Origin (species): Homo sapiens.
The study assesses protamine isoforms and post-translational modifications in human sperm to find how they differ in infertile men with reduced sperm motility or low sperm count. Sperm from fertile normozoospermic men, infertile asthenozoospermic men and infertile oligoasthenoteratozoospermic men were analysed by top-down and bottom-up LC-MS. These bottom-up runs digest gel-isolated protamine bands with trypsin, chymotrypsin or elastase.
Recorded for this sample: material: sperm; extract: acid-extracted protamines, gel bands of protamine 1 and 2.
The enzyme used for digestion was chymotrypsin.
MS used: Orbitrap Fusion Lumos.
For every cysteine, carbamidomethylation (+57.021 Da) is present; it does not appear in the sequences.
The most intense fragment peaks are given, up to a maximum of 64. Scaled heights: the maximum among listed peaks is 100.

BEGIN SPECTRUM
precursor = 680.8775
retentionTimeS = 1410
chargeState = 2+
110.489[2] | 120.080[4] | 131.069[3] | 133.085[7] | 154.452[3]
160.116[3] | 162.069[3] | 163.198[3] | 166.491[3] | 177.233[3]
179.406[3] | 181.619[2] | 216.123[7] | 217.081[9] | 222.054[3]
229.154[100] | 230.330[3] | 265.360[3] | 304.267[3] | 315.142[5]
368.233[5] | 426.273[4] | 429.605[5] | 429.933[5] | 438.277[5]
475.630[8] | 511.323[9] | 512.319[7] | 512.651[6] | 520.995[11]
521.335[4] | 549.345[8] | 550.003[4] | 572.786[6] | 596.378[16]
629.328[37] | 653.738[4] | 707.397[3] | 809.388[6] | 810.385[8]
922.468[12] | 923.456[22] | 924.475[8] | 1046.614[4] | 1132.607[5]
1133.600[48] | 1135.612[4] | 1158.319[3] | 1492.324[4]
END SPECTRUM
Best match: TDVENLHLPLPL (prob. 50%)
Fragment ions: b2 (217.08), y2 (229.15), b7 (809.39), b8 (922.47), b10 (1132.61)